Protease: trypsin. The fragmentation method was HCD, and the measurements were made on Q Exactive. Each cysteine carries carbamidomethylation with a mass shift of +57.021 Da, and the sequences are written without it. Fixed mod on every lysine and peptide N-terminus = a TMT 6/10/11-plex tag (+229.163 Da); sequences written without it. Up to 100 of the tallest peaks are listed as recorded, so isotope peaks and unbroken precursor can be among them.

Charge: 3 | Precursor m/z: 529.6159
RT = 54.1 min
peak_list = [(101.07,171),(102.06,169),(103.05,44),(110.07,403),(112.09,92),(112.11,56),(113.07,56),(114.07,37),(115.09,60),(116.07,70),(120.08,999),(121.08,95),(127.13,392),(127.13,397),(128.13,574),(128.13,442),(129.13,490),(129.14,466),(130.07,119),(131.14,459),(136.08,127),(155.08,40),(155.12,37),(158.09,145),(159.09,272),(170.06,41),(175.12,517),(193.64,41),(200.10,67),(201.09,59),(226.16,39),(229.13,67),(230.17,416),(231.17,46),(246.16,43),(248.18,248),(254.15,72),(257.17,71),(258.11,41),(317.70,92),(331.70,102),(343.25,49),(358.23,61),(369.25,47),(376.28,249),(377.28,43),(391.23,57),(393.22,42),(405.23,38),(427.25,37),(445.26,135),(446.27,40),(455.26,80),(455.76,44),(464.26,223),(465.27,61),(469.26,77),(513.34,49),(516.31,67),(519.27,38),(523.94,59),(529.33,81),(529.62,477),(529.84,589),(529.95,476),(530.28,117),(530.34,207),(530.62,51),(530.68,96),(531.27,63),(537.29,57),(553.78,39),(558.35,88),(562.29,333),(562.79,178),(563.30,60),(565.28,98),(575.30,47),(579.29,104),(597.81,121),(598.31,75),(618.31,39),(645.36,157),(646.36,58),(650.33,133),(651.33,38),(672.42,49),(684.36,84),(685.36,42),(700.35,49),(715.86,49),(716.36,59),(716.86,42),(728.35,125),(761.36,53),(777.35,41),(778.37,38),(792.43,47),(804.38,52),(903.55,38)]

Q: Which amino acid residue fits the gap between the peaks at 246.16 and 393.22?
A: The peaks are 147.06 apart, matching phenylalanine (F) with residue mass 147.07.

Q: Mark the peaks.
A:
175.12 → y1+ +R
246.16 → y2+ +A
393.22 → y3+ +F
464.26 → y4+ +A
579.29 → y5+ +D
650.33 → y6+ +A
193.64 → b1++ +R
331.70 → b3++ +FE
405.23 → b4++ +F
469.26 → b5++ +Q
562.29 → b7++ +AD
597.81 → b8++ +A
158.09 → y1-NH3+
229.13 → y2-NH3+
761.36 → y7-NH3+
516.31 → b2-NH3+
645.36 → b3-NH3+
792.43 → b4-NH3+
553.78 → b7-NH3++
523.94 → p-NH3+++
529.62 → p+++
258.11 → internal ADA
101.07 → imm. Q
102.06 → imm. E
112.09 → imm. R-NH3
120.08 → imm. F
230.17 → cleaved tag
127.13 → tag reporter
127.13 → tag reporter
128.13 → tag reporter
128.13 → tag reporter
129.13 → tag reporter
129.14 → tag reporter
131.14 → tag reporter
121.08 → imm. F isotope
231.17 → cleaved tag isotope
465.27 → y4+ isotope
529.95 → p+++ isotope
530.28 → p+++ 2nd isotope
530.62 → p+++ 3rd isotope
562.79 → b7++ isotope
563.30 → b7++ 2nd isotope
598.31 → b8++ isotope
646.36 → b3-NH3+ isotope
651.33 → y6+ isotope

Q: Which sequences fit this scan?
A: RFEFQADAFAR, secure, 99%

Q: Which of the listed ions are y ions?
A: y1, y2, y3, y4, y5 and y6.

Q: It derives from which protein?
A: CAAX prenyl protease (ZMPSTE24, I3J6J9), residues 409 to 419.